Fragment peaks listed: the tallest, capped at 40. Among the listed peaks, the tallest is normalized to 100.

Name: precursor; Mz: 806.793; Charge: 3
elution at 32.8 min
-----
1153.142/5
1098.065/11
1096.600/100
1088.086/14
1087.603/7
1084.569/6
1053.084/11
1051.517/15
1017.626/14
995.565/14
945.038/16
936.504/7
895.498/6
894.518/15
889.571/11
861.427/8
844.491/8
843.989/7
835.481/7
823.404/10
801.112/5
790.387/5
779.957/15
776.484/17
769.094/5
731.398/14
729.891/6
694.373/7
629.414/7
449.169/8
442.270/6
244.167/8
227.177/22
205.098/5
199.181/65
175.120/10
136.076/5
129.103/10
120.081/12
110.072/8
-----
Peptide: LISDTTTQGGKEAVQLFNVLKR
Match probability: 0.99
Elemental formula: C106H180N30O34 | Backbone bonds with an ion: 13 of 21 | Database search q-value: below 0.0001 | Organism: Methanococcus maripaludis
Ions assigned: 175.12 is y1, 629.41 is y5, 776.48 is y6, 889.57 is y7, 1017.63 is y8, 779.96 is y14²⁺, 843.99 is y15²⁺, 894.52 is y16²⁺, 945.04 is y17²⁺, 995.57 is y18²⁺, 1053.08 is y19²⁺, 1096.60 is y20²⁺, 731.40 is y20³⁺, 1153.14 is y21²⁺, 769.09 is y21³⁺, 227.18 is b2, 835.48 is y15-NH3²⁺, 1087.60 is y20-H2O²⁺, 1088.09 is y20-NH3²⁺, 1084.57 is b11-H2O, 199.18 is a2, 801.11 is precursor-NH3³⁺, 120.08 is Imm-F, 844.49 is y15²⁺ M+1

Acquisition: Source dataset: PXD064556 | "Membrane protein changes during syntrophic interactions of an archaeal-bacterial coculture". Organisms in this study: Nitratidesulfovibrio vulgaris str. Hildenborough and Methanococcus maripaludis S2. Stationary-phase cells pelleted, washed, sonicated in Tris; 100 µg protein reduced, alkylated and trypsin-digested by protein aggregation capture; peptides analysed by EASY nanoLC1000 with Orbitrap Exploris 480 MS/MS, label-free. Sample details: material: whole cells; medium: CCMA medium, anaerobic, 37 °C; time: stationary phase. Proteolysis: trypsin. Run on Orbitrap Exploris 480, fragmented with HCD.